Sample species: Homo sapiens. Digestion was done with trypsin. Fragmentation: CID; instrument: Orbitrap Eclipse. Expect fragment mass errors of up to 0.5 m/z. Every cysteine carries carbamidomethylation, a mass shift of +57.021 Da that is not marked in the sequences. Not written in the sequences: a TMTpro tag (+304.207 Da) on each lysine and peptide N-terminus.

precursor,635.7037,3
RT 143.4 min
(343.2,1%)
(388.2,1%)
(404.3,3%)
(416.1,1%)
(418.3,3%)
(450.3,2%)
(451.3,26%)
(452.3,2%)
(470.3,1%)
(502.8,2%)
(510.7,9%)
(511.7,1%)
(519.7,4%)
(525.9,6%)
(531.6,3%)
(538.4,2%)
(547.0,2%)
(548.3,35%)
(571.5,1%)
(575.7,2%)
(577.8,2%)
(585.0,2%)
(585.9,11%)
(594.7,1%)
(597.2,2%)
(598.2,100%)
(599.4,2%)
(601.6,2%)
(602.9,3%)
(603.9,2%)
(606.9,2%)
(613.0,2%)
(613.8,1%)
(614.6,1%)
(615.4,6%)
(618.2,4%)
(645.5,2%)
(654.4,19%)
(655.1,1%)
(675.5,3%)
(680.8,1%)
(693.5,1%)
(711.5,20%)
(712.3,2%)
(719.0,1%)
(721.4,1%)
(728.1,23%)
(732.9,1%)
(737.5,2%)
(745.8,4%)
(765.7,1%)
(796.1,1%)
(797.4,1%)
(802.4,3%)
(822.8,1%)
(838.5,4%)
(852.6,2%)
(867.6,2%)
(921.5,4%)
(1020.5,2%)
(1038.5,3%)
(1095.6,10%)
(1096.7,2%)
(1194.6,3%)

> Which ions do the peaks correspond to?
451.3: y1 +K | 711.5: y3 +IF | 867.6: y5 +GV | 404.3: b1 +V | 1038.5: b7 | 519.7: b7 2+ | 1095.6: b8 +G | 548.3: b8 2+ | 1194.6: b9 +V | 654.4: b10 2+ +I | 728.1: b11 2+ +F | 921.5: b6-H2O | 510.7: b7-H2O 2+ | 645.5: b10-H2O 2+ | 598.2: y2 or b9 2+ | 452.3: y1 isotope | 712.3: y3 isotope | 1096.7: b8 isotope

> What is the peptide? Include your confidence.
VFGEDSVGVIFK (very strong, 99%)

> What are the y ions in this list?
y1, y3 and y5.

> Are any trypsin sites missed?
None.

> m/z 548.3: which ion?
m/z 548.3: b8 2+, the first 8 residues (VFGEDSVG), charge 2+.

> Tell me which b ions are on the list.
b1, b7, b8, b9, b10 and b11.